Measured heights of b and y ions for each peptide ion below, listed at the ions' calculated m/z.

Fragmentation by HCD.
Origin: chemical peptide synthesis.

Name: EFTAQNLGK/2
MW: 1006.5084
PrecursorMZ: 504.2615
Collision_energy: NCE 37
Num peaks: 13
147.113 30 y1+
204.134 100 y2+
277.118 16 b2+
280.164 1 y5++
315.682 3 y6++
317.218 55 y3+
366.206 2 y7++
378.166 2 b3+
431.261 69 y4+
559.320 54 y5+
630.357 88 y6+
731.405 73 y7+
878.473 3 y8+

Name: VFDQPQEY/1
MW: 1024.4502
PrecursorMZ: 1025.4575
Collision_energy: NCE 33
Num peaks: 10
182.081 9 y1+
247.144 26 b2+
311.124 2 y2+
362.171 17 b3+
439.182 8 y3+
490.230 15 b4+
536.235 100 y4+
587.282 4 b5+
664.294 1 y5+
715.341 2 b6+

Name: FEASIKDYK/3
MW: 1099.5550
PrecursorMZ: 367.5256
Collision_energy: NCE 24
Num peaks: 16
147.113 15 y1+
277.118 19 b2+
277.153 1 y4++
310.176 100 y2+
333.695 3 y5++
348.155 3 b3+
377.211 10 y6++
396.200 6 b7++
412.729 37 y7++
425.203 13 y3+
435.187 3 b4+
477.251 30 y8++
553.298 17 y4+
666.382 7 y5+
753.414 14 y6+
824.451 2 y7+

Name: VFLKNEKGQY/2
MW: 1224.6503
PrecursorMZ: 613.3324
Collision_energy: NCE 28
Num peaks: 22
182.081 11 y1+
247.144 100 b2+
310.140 5 y2+
360.228 16 b3+
367.161 5 y3+
433.722 19 y7++
458.766 3 b8++
488.323 4 b4+
490.264 60 y8++
495.256 14 y4+
522.795 36 b9++
563.798 65 y9++
602.366 8 b5+
624.299 9 y5+
731.409 14 b6+
738.342 52 y6+
859.504 14 b7+
866.437 76 y7+
916.525 10 b8+
979.521 72 y8+
1044.584 5 b9+
1126.589 11 y9+

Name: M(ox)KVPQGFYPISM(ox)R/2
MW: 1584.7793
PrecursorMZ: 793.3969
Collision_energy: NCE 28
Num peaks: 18
175.119 3 y1+
276.138 37 b2+
375.206 86 b3+
409.186 2 y3+
600.317 3 b5+
606.298 17 y10++
619.323 8 y5+
655.832 9 y11++
657.339 1 b6+
782.387 5 y6+
804.407 1 b7+
929.455 3 y7+
967.471 4 b8+
986.476 8 y8+
1114.535 2 y9+
1177.607 2 b10+
1211.588 100 y10+
1310.656 8 y11+

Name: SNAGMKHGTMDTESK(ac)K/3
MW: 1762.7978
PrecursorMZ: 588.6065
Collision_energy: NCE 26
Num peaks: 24
147.113 3 y1+
202.082 18 b2+
273.119 5 b3+
392.182 1 b8++
404.250 3 y3+
442.706 5 b9++
508.226 2 b10++
533.293 2 y4+
565.740 5 b11++
588.272 17 y10++
589.276 100 b6+
634.341 6 y5+
652.319 3 y11++
680.785 1 b13++
717.839 4 y12++
746.350 27 y13++
749.368 10 y6+
781.869 38 y14++
809.353 2 b15++
838.890 2 y15++
880.408 5 y7+
981.456 2 y8+
1038.477 5 y9+
1175.536 2 y10+

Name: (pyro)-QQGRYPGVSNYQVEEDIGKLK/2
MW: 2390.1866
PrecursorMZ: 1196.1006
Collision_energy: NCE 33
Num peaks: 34
147.113 15 y1+
240.098 11 b2+
260.197 44 y2+
297.119 3 b3+
388.292 34 y3+
445.313 100 y4+
453.220 46 b4+
558.397 97 y5+
616.284 68 b5+
617.286 38 b11++
673.424 23 y6+
681.315 5 b12++
713.337 6 b6+
730.849 12 b13++
770.358 11 b7+
802.467 19 y7+
869.426 58 b8+
888.462 6 y16++
931.509 20 y8+
956.458 20 b9+
1030.578 11 y9+
1070.501 33 b10+
1123.048 42 b20++
1158.636 6 y10+
1233.565 28 b11+
1321.700 5 y11+
1361.623 31 b12+
1460.692 29 b13+
1522.775 7 y13+
1589.734 25 b14+
1718.777 14 b15+
1775.917 5 y16+
1833.804 76 b16+
1946.888 11 b17+

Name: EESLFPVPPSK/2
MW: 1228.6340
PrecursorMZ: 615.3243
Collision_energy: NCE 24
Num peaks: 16
147.113 2 y1+
259.092 12 b2+
312.689 3 y6++
331.198 4 y3+
346.124 7 b3+
386.224 7 y7++
428.250 85 y4+
459.209 7 b4+
527.319 3 y5+
606.277 8 b5+
624.372 100 y6+
703.330 2 b6+
771.440 45 y7+
802.398 5 b7+
884.524 6 y8+
971.556 21 y9+

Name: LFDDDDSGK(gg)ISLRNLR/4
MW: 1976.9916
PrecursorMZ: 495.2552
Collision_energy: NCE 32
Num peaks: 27
175.119 9 y1+
261.160 11 b2+
288.203 2 y2+
336.219 2 y5++
371.900 2 y8+++
376.187 3 b3+
379.735 14 y6++
402.246 2 y3+
419.918 6 y10+++
436.277 28 y7++
458.260 3 y11+++
491.214 1 b4+
496.602 3 y12+++
534.945 3 y13+++
557.346 17 y8++
558.347 3 y4+
573.287 4 y14+++
585.857 53 y9++
606.241 2 b5+
622.310 3 y15+++
629.373 100 y10++
686.886 64 y11++
721.268 2 b6+
744.400 79 y12++
758.463 1 y6+
801.913 68 y13++
859.427 50 y14++

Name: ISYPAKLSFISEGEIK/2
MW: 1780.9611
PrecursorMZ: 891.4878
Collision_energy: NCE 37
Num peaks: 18
147.113 69 y1+
201.123 50 b2+
260.197 73 y2+
389.239 13 y3+
446.261 53 y4+
504.282 10 b9++
575.304 28 y5+
625.853 11 y11++
660.372 13 b6+
662.336 76 y6+
709.898 22 y13++
775.420 37 y7+
922.488 36 y8+
1009.520 100 y9+
1122.604 62 y10+
1250.699 24 y11+
1321.736 20 y12+
1418.789 38 y13+

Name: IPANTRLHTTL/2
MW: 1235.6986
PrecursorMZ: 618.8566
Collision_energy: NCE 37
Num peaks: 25
132.102 7 y1+
211.144 16 b2+
233.150 18 y2+
282.181 2 b3+
327.190 2 b6++
334.197 5 y3+
396.224 14 b4+
452.262 6 b8++
471.256 10 y4+
478.270 2 y8++
497.272 11 b5+
502.785 3 b9++
513.788 7 y9++
553.309 53 b10++
562.315 64 y10++
584.340 2 y5+
653.373 27 b6+
740.441 8 y6+
766.457 5 b7+
841.489 16 y7+
903.516 13 b8+
955.532 48 y8+
1026.569 100 y9+
1105.611 6 b10+
1123.622 67 y10+